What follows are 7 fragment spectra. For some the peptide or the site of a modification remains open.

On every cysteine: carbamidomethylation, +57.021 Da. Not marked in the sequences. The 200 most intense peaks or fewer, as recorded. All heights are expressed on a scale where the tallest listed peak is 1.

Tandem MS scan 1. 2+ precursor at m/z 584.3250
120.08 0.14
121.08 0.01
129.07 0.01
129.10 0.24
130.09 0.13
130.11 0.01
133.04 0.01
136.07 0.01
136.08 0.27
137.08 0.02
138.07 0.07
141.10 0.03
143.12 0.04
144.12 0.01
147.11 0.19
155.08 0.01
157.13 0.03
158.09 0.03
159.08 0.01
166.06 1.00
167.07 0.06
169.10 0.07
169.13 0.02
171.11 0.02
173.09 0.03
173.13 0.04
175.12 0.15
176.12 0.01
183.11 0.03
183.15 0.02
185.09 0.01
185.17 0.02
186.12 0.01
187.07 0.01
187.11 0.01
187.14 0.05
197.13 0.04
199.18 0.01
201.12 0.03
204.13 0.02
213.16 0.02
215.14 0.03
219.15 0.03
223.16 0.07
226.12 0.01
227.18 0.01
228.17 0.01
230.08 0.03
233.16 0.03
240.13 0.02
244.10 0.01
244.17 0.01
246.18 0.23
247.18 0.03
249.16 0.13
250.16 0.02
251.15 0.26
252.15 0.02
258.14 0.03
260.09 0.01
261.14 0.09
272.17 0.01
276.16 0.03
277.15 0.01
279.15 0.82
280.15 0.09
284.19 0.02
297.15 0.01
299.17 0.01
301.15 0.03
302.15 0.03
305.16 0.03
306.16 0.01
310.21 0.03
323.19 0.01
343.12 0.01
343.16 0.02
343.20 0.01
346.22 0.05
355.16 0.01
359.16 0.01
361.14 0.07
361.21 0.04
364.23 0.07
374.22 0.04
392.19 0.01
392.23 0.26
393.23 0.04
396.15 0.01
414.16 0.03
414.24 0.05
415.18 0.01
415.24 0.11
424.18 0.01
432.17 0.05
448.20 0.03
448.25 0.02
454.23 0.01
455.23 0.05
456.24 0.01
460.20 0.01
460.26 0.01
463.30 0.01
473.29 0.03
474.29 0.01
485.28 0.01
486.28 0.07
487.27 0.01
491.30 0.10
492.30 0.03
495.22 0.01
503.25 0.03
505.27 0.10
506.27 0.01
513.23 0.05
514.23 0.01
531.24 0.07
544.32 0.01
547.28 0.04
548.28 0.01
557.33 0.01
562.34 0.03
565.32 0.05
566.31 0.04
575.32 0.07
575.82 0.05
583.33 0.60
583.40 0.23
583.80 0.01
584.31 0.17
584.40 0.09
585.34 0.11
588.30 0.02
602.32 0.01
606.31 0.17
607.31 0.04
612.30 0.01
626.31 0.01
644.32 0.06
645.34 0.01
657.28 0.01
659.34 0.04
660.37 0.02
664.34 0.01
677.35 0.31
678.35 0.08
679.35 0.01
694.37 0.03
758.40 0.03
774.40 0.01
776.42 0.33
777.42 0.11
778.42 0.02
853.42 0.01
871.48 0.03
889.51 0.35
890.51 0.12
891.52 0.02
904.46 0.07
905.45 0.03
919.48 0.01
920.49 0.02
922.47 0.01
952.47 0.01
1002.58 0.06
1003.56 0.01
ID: [Formyl]-HIIVATGSDVK (very likely)
Fragment annotation:
166.06,b(1)
279.15,b(2)
889.51,y(9)
776.42,y(8)
677.35,y(7)
251.15,a(2)
392.23,b(3)
129.10,y(1)-18
246.18,y(2)
147.11,y(1)
606.31,y(6)
130.09,y(1)-17
890.51,y(9) M+1
777.42,y(8) M+1
505.27,y(5)
491.30,b(4)
280.15,b(2) M+1
261.14,b(2)-18
678.35,y(7) M+1
138.07,a(1)
361.14,TGSD internal
364.23,a(3)
904.46,b(9)-18
575.32,precursor-18^2+
167.07,b(1) M+1
1002.58,y(10)
575.82,precursor-18^2+ M+1
143.12,VA-28 internal
659.34,y(7)-18
607.31,y(6) M+1
361.21,y(3)
374.22,b(3)-18
393.23,b(3) M+1
758.40,y(8)-18
562.34,b(5)
871.48,y(9)-18
492.30,b(4) M+1
247.18,y(2) M+1
473.29,b(4)-18
173.09,AT internal
448.25,y(4)
213.16,IV internal
185.17,IV-28 internal
588.30,y(6)-18
891.52,y(9) M+2
778.42,y(8) M+2
171.11,VA internal
252.15,a(2) M+1
359.16,GSDV internal
199.18,II-28 internal
463.30,a(4)
506.27,y(5) M+1
228.17,y(2)-18
227.18,II internal
159.08,TG internal
155.08,AT-18 internal
679.35,y(7) M+2
922.47,b(9)
343.20,y(3)-18
260.09,GSD internal
130.11,y(1)-18 M+1
544.32,b(5)-18
144.12,VA-28 internal M+1
323.19,b(6)-18^2+

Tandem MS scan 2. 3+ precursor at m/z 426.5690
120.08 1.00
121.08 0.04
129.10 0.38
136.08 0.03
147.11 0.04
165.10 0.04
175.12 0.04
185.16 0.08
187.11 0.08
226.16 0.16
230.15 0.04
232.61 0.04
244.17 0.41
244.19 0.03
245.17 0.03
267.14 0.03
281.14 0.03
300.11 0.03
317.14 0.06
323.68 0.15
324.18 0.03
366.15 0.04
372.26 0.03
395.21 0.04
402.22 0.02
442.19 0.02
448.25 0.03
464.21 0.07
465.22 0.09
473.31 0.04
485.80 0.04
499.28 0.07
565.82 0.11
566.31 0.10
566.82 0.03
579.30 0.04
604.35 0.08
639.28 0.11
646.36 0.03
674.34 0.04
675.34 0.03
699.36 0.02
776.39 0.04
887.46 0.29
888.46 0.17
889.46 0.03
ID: FCRPIMTKPK (near certain)
Fragment annotation:
120.08,imm F
244.17,y(2)
129.10,y(1)-18
226.16,y(2)-18
565.82,y(9)^2+
566.31,y(9)^2+ M+1
604.35,y(5)
464.21,b(3)
317.14,CR internal
147.11,y(1)
473.31,y(4)
121.08,imm F M+1
485.80,y(8)^2+
232.61,b(3)^2+
230.15,TK internal
674.34,b(5)
245.17,y(2) M+1
646.36,a(5)
566.82,y(9)^2+ M+2
675.34,b(5) M+1
281.14,b(4)^2+
372.26,y(3)

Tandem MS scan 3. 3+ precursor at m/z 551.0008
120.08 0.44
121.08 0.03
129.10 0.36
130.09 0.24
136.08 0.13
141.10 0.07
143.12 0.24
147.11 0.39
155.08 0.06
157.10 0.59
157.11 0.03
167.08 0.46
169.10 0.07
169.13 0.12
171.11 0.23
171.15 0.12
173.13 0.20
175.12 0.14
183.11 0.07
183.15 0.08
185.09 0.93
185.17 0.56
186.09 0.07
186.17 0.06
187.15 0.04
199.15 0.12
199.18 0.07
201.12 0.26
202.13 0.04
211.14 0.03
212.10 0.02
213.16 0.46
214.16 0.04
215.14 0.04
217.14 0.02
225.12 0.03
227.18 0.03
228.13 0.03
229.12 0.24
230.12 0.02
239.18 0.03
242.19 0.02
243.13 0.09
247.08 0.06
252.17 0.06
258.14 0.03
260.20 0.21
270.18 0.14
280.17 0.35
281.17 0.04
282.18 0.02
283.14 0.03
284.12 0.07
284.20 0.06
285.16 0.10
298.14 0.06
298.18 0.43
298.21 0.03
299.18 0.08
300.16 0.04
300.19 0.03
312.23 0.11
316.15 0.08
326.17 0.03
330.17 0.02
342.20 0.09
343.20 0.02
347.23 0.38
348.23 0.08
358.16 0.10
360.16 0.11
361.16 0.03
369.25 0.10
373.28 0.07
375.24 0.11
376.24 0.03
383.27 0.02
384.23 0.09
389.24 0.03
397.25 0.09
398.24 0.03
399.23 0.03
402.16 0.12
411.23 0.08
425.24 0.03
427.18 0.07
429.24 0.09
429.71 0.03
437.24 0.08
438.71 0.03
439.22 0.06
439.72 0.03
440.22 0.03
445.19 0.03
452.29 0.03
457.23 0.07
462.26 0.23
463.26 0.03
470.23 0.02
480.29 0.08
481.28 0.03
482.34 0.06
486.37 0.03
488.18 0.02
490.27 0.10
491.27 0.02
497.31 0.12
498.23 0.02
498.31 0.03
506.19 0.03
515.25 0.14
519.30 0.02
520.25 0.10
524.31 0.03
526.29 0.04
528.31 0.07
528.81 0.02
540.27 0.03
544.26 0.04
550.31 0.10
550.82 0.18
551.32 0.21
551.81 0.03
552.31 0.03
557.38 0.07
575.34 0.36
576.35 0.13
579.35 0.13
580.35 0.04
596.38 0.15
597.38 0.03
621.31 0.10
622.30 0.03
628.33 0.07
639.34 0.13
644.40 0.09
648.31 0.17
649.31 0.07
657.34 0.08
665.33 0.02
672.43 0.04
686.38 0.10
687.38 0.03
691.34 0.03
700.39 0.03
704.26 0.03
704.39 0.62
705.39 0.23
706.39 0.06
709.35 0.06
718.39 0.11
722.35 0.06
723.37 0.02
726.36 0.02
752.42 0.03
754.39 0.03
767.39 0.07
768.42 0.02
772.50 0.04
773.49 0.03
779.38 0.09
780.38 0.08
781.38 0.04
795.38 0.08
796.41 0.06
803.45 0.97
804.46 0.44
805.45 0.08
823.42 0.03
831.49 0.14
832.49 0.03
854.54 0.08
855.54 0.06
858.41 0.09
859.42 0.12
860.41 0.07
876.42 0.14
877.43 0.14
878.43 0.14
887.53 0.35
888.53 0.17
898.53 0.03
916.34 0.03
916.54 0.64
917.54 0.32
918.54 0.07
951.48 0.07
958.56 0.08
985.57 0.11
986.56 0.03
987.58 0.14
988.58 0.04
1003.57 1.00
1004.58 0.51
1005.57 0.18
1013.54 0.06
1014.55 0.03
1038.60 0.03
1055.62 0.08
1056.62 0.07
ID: VLVVANPANTN[Deamidated]ALILK (likely); alternatively VLVVANPAN[Deamidated]TNALILK (long shot)
Fragment annotation (first sequence):
185.17,a(2)
213.16,b(2)
147.11,y(1)
129.10,y(1)-18
887.53,y(8)
130.09,y(1)-17
260.20,y(2)
888.53,y(8) M+1
596.38,b(6)
579.35,b(6)-17
312.23,b(3)
1055.62,y(10)
480.29,y(14)^3+
958.56,y(9)
373.28,y(3)
1056.62,y(10) M+1
528.31,y(10)^2+
186.17,a(2) M+1
482.34,b(5)
187.15,y(3)^2+
672.43,y(6)
580.35,b(6)-17 M+1
214.16,b(2) M+1
597.38,b(6) M+1
773.49,y(7)
1038.60,y(10)-17
486.37,y(4)
519.30,y(10)-18^2+
528.81,y(10)^2+ M+1
242.19,y(2)-18

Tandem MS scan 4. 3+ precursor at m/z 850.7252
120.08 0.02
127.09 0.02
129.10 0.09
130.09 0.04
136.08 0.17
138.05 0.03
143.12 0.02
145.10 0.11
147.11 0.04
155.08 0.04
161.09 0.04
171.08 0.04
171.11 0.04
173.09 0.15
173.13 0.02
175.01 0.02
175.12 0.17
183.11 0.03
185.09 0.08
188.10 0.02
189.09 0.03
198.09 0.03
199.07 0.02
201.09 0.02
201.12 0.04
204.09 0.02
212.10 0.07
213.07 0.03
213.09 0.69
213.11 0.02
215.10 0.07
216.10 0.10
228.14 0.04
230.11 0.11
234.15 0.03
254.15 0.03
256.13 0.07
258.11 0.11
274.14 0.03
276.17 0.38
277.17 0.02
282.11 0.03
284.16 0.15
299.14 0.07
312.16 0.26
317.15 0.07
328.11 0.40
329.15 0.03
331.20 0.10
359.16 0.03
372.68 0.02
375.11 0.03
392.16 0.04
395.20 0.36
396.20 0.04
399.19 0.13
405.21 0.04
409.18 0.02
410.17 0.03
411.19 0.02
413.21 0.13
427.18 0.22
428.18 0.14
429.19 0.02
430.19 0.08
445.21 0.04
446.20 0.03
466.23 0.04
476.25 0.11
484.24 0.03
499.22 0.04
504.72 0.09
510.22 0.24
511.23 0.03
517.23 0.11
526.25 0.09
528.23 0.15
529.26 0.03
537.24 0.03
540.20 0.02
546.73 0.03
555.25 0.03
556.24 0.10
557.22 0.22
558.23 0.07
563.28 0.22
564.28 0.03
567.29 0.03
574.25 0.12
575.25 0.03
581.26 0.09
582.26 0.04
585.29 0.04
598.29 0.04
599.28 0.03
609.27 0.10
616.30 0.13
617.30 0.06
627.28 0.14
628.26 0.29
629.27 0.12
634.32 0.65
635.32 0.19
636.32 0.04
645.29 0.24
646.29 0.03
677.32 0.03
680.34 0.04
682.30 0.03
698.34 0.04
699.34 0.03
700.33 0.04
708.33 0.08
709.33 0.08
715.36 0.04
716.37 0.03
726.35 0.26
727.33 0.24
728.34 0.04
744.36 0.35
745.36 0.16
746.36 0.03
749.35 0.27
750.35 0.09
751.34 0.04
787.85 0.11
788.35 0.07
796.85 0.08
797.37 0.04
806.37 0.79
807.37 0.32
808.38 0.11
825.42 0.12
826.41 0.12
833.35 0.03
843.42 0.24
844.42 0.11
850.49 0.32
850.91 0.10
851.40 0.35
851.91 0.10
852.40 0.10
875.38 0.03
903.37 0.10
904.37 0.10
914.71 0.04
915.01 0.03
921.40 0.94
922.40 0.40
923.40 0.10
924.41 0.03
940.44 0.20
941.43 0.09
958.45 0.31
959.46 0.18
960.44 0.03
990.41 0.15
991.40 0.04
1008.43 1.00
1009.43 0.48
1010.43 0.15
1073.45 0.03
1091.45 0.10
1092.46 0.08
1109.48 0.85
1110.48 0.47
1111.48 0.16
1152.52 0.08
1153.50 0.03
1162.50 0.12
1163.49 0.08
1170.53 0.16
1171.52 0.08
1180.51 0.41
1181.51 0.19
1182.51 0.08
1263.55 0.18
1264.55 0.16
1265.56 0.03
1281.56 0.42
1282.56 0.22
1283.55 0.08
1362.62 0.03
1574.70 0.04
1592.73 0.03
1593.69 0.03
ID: QSTQEAVVDPDVTATSN[Deamidated]GDASAETR (near certain)
Fragment annotation:
1008.43,y(10)
921.40,y(9)
1109.48,y(11)
806.37,y(8)
213.09,DP internal
634.32,y(6)
1009.43,y(10) M+1
1110.48,y(11) M+1
1281.56,y(13)
1180.51,y(12)
922.40,y(9) M+1
328.11,DPD internal
276.17,y(2)
744.36,b(7)
807.37,y(8) M+1
958.45,b(9)
628.26,b(6)-17
749.35,y(7)
312.16,VDP internal
726.35,b(7)-18
843.42,b(8)
727.33,b(7)-17
645.29,b(6)
557.22,b(5)-17
1282.56,y(13) M+1
563.28,y(5)
427.18,VDPD internal
940.44,b(9)-18
635.32,y(6) M+1
1181.51,y(12) M+1
959.46,b(9) M+1
1263.55,y(13)-18
175.12,y(1)
1111.48,y(11) M+2
1264.55,y(13)-18 M+1
1170.53,b(11)
745.36,b(7) M+1
173.09,TA internal
990.41,y(10)-18
627.28,b(6)-18
428.18,b(4)-17
825.42,b(8)-18
1162.50,y(12)-18
629.27,b(6)-17 M+1
574.25,b(5)
808.38,y(8) M+2
476.25,y(4)
230.11,y(4)-17^2+
145.10,TA-28 internal
844.42,b(8) M+1
258.11,QE internal
787.85,y(16)-18^2+
556.24,b(5)-18
216.10,b(2)
923.40,y(9) M+2
750.35,y(7) M+1
504.72,y(10)^2+
185.09,DP-28 internal
796.85,y(16)^2+
1152.52,b(11)-18
1182.51,y(12) M+2
430.19,TQEA internal
1163.49,y(12)-18 M+1
317.15,b(3)
558.23,b(5)-17 M+1
299.14,b(3)-18
256.13,TAT-18 internal
788.35,y(16)-18^2+ M+1
215.10,VD internal
171.08,ST-18 internal
991.40,y(10)-17
405.21,y(3)
728.34,b(7)-17 M+1
201.12,VT internal
751.34,y(7) M+2
636.32,y(6) M+2
445.21,b(4)
171.11,AV internal
1574.70,y(16)-18
585.29,PDVTAT internal
161.09,ST-28 internal
155.08,TA-18 internal
1153.50,b(11)-17
484.24,PDVTA internal
329.15,QEA internal
1265.56,y(13)-18 M+2
646.29,b(6) M+1
746.36,b(7) M+2
189.09,ST internal
183.11,VT-18 internal
716.37,a(7)
359.16,TQE internal
682.30,y(14)-17^2+
575.25,b(5) M+1
564.28,y(5) M+1
1362.62,y(14)-18
274.14,TAT internal
546.73,y(11)-17^2+
198.09,b(2)-18
188.10,a(2)
199.07,b(2)-17
143.12,AV-28 internal
277.17,y(2) M+1
429.19,b(4)-17 M+1
173.13,VT-28 internal
201.09,EA internal

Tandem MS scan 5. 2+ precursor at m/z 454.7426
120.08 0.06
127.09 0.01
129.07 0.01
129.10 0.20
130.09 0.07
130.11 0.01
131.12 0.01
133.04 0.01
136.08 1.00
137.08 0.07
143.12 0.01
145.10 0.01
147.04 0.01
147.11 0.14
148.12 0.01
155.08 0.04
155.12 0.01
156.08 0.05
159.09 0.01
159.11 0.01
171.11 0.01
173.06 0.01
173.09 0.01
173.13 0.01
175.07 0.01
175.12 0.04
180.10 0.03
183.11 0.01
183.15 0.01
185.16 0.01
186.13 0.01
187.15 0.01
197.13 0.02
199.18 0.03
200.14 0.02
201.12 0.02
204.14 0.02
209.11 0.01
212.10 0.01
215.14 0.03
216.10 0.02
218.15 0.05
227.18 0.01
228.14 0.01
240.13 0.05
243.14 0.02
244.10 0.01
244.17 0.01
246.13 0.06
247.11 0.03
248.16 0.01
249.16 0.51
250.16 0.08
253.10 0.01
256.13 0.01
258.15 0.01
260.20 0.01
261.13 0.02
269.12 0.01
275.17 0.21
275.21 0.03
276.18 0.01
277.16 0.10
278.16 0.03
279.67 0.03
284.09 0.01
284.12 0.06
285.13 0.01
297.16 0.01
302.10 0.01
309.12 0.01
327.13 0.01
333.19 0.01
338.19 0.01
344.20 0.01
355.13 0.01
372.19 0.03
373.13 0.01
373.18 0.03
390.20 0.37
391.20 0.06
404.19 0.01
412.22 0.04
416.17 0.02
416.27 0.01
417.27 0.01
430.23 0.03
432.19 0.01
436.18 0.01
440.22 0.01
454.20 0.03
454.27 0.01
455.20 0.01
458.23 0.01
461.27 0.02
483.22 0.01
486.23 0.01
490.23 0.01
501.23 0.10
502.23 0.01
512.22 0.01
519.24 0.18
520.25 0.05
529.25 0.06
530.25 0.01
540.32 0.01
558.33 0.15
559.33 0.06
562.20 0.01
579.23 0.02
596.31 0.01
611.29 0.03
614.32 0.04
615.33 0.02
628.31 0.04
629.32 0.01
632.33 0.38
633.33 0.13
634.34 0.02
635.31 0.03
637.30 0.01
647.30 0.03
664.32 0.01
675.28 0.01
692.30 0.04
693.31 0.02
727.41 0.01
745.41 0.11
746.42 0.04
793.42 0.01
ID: YLIEN[Deamidated]GAK (near certain)
Fragment annotation:
136.08,imm Y
249.16,a(2)
632.33,y(6)
390.20,y(4)
275.17,y(3)
129.10,y(1)-18
519.24,y(5)
147.11,y(1)
633.33,y(6) M+1
745.41,y(7)
277.16,b(2)
501.23,y(5)-18
250.16,a(2) M+1
130.09,y(1)-17
137.08,imm Y M+1
391.20,y(4) M+1
218.15,y(2)
520.25,y(5) M+1
746.42,y(7) M+1
614.32,y(6)-18
215.14,IE-28 internal
372.19,y(4)-18
199.18,LI-28 internal
373.18,y(4)-17
278.16,b(2) M+1
200.14,y(2)-18
243.14,IE internal
634.34,y(6) M+2
615.33,y(6)-18 M+1
201.12,y(2)-17
227.18,LI internal
276.18,y(3) M+1
129.07,GA internal
284.09,EN[Deamidated]G-18 internal
258.15,y(3)-17
727.41,y(7)-18
302.10,EN[Deamidated]G internal
148.12,y(1) M+1
173.06,N[Deamidated]G internal
130.11,y(1)-18 M+1

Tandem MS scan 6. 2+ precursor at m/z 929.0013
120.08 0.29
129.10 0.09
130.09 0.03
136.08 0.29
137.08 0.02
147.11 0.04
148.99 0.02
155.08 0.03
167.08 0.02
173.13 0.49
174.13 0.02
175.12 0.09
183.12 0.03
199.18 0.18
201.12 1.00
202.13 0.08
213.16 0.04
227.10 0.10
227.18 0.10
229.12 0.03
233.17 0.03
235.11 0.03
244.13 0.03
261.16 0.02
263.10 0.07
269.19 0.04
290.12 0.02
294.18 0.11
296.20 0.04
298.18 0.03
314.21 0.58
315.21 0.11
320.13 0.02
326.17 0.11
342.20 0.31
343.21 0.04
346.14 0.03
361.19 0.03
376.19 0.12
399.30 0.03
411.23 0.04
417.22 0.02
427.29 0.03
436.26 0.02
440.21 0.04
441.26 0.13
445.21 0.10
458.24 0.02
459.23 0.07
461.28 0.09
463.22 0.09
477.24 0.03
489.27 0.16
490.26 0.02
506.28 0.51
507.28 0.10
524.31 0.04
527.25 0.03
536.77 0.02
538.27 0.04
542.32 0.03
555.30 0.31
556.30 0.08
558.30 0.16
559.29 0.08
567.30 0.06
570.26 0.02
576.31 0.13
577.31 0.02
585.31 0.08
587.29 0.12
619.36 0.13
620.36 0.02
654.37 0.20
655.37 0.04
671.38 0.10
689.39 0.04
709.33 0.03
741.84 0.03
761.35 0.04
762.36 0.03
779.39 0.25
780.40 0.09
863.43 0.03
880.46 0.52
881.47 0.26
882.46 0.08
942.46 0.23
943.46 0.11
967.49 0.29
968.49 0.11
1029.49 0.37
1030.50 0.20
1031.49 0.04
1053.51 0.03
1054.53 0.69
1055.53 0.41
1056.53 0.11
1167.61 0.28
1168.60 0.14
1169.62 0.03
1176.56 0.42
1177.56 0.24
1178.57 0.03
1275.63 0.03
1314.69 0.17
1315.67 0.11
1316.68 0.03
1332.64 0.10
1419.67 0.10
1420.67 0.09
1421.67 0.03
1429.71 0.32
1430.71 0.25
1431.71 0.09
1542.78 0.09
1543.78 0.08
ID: TVLIDFISSPEVNFFK at M+1 (near certain)
Fragment annotation:
201.12,b(2)
1054.53,y(9)
314.21,b(3)
880.46,y(7)
173.13,a(2)
1055.53,y(9) M+1
1429.71,y(12)
555.30,y(4)
342.20,LID internal
967.49,y(8)
120.08,imm F
1167.61,y(10)
881.47,y(7) M+1
1430.71,y(12) M+1
654.37,y(5)
199.18,LI-28 internal
1314.69,y(11)
1168.60,y(10) M+1
441.26,y(3)
376.19,IDF internal
587.29,PEVNF internal
968.49,y(8) M+1
1056.53,y(9) M+2
294.18,y(2)
326.17,PEV internal
315.21,b(3) M+1
671.38,b(6)-18
227.18,LI internal
227.10,PE internal
1431.71,y(12) M+2
1542.78,y(13)
129.10,y(1)-18
463.22,DFIS internal
1543.78,y(13) M+1
202.13,b(2) M+1
556.30,y(4) M+1
263.10,DF internal
524.31,b(5)-18
689.39,b(6)
343.21,LID internal M+1
147.11,y(1)
440.21,PEVN internal
213.16,VL internal
538.27,y(4)-17
655.37,y(5) M+1
296.20,b(3)-18
542.32,b(5)
235.11,DF-28 internal
130.09,y(1)-17
863.43,y(7)-17
233.17,FI-28 internal
361.19,VNF internal
183.12,b(2)-18
399.30,a(4)
229.12,ID internal
427.29,b(4)
261.16,FI internal
174.13,a(2) M+1

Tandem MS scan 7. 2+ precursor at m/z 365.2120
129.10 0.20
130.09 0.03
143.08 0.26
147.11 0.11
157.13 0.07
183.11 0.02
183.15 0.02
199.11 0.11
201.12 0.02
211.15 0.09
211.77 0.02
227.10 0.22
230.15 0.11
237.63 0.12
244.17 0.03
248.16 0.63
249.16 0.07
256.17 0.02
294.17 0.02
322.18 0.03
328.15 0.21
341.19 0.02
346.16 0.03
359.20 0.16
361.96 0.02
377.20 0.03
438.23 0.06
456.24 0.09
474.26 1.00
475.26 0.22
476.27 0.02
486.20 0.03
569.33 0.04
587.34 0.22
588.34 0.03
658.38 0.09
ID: AALPETK (near certain)
Fragment annotation:
474.26,y(4)
248.16,y(2)
143.08,b(2)
475.26,y(4) M+1
227.10,PE internal
587.34,y(5)
328.15,PET internal
129.10,y(1)-18
359.20,y(3)-18
237.63,y(4)^2+
147.11,y(1)
230.15,y(2)-18
199.11,PE-28 internal
456.24,y(4)-18
211.15,LP internal
658.38,y(6)
249.16,y(2) M+1
569.33,y(5)-18
377.20,y(3)
130.09,y(1)-17
588.34,y(5) M+1
476.27,y(4) M+2
256.17,b(3)
183.15,LP-28 internal
294.17,y(5)^2+

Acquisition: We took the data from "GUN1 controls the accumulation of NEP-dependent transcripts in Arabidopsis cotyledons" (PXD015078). Organism of origin: Arabidopsis thaliana. Protease: trypsin. The mass spectrometer used for acquisition was Q Exactive.